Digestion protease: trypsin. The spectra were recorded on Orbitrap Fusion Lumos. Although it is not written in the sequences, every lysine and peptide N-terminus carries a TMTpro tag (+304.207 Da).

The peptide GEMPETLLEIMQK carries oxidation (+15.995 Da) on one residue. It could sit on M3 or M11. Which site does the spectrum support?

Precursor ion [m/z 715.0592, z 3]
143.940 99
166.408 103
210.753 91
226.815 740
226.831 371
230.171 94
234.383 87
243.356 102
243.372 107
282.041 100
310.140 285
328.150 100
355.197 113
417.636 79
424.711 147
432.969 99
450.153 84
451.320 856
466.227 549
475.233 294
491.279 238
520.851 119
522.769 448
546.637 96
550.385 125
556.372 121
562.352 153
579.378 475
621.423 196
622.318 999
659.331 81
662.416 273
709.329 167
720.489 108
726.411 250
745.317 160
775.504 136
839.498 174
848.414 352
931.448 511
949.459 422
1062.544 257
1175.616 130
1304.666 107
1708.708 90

Modification site M11, peptide GEMPETLLEIM[+15.9949]QK. Fits M11, not M3: b(3)+ at 622.318, b(5)+ at 848.414 and b(6)+ at 949.459.

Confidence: secure
Assigned peaks:
int(PET-H2O)	310.140
int(PET)	328.150
y(3)-NH3++	355.197
y(1)+	451.320
b(2)+	491.279
y(2)-NH3+	562.352
y(2)+	579.378
b(3)+	622.318
y(3)-CH4SO+	662.416
y(3)+	726.411
y(4)-CH4SO+	775.504
y(4)+	839.498
b(5)+	848.414
b(6)-H2O+	931.448
b(6)+	949.459
b(7)+	1062.544
b(9)+	1304.666